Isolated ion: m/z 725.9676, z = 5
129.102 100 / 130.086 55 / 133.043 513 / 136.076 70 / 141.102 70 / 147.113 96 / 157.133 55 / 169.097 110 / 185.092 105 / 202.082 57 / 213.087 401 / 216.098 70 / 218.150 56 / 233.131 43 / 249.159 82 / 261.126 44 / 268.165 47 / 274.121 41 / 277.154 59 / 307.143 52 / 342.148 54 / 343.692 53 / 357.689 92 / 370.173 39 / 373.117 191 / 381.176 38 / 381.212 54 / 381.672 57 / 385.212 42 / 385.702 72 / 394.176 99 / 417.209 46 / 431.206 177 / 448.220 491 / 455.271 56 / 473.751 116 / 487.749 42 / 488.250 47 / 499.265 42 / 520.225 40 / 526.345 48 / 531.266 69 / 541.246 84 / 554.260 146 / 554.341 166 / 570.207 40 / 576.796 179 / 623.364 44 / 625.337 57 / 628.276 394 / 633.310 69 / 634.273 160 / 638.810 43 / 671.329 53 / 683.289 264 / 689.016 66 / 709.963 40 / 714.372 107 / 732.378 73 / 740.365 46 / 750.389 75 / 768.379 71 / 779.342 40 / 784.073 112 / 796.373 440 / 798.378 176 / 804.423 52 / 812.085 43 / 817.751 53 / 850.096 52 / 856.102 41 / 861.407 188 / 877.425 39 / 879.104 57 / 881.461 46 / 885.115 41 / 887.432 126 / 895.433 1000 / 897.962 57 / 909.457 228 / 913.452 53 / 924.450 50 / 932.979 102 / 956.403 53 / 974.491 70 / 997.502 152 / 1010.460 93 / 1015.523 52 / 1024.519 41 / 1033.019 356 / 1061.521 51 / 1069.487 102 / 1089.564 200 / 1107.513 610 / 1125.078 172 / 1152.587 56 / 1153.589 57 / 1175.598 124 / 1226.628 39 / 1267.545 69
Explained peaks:
147.113  y1
218.150  y2
381.212  y3
625.337  y5
740.365  y6
887.432  y7
1015.523  y8
1152.587  y9
576.796  y9^2
804.423  y13^2
932.979  y15^2
997.502  y16^2
1033.019  y17^2
689.016  y17^3
1089.564  y18^2
1125.078  y19^2
750.389  y19^3
1175.598  y20^2
784.073  y20^3
817.751  y21^3
455.271  b4
554.341  b5
714.372  b6
357.689  b6^2
861.407  b7
431.206  b7^2
974.491  b8
487.749  b8^2
1061.521  b9
531.266  b9^2
638.810  b11^2
129.102  y1-H2O
130.086  y1-NH3
499.265  y8-H2O^2
526.345  a5
520.225  internal-VC[Carbamidomethyl]M[Oxidation]L
133.043  imm(C(cam))
136.076  imm(Y)
488.250  b8^2+i
1153.589  y9+i
Peptide: VQRAVC[Carbamidomethyl]M[Oxidation]LSNTTAIAEAWARLDHKFDLMYAK - firm
Mods: carbamidomethylation on C6 and oxidation on M7
Theoretical neutral mass: 3624.8003 Da
Precursor error: +0.3 ppm
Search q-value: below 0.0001
Order taken from the database: V1-A4, A17-W18, A19-D22, L27-M28

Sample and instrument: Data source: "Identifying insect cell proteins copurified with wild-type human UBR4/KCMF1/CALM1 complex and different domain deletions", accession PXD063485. The sample under study is from Trichoplusia ni. Experimental condition: strain: High Five cells; material: purified recombinant human UBR4/KCMF1/CALM1 complex with copurified insect proteins; extract: HisTrap affinity and size-exclusion purification. Proteolysis: trypsin. The mass spectrometer used was Orbitrap Exploris 480, with HCD as the fragmentation method.